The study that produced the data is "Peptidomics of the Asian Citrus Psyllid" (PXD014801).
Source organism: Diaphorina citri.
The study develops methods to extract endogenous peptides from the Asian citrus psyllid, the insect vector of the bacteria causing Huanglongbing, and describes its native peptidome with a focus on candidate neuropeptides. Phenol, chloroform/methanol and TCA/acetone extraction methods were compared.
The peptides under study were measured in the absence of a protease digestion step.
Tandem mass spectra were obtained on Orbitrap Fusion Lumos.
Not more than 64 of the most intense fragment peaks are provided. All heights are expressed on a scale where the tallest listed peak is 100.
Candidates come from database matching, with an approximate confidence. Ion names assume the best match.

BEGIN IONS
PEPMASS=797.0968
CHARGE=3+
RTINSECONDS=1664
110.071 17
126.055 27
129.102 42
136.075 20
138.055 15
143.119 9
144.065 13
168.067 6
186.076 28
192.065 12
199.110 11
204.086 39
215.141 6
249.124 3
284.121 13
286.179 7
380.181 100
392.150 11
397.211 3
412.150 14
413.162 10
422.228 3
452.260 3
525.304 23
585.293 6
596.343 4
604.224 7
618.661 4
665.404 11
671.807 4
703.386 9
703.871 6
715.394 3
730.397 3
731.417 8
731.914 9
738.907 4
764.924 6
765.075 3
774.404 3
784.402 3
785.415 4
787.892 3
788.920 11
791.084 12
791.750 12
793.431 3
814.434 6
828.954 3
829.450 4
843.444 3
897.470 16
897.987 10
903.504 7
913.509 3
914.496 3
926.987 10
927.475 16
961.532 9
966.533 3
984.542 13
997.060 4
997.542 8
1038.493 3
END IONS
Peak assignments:
- 110.071: imm H
- 129.102: y1-H2O+
- 136.075: imm Y
- 284.121: b3+
- 397.211: b4+
- 422.228: y4+
- 452.260: b9++
- 585.293: y5+
- 596.343: b6+
- 703.386: b14++
- 715.394: b7-H2O+
- 730.397: b15-NH3++
- 738.907: b15++
- 791.084: parent-H2O+++
- 793.431: y15++
- 814.434: y7+
- 828.954: y16++
- 829.450: y16++ isotope
- 897.470: y17++
- 903.504: b9+
- 913.509: y8+
- 961.532: y18++
- 966.533: y9-H2O+
- 984.542: y9+
- 997.060: y19++
Proposed peptide: PGELAKHAVSEGTKAVTKYTSSK
P(correct): 0.99
Lower-ranked matches: none found
Molecular formula: C104H173N29O35
Precursor error: +1.5 ppm
Backbone bonds with an ion: 12 of 22
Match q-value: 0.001
Neutral mass: 2388.269 Da
Residues the ladder does not order: P1-E3, S10-K14, T17-K18, T20-K23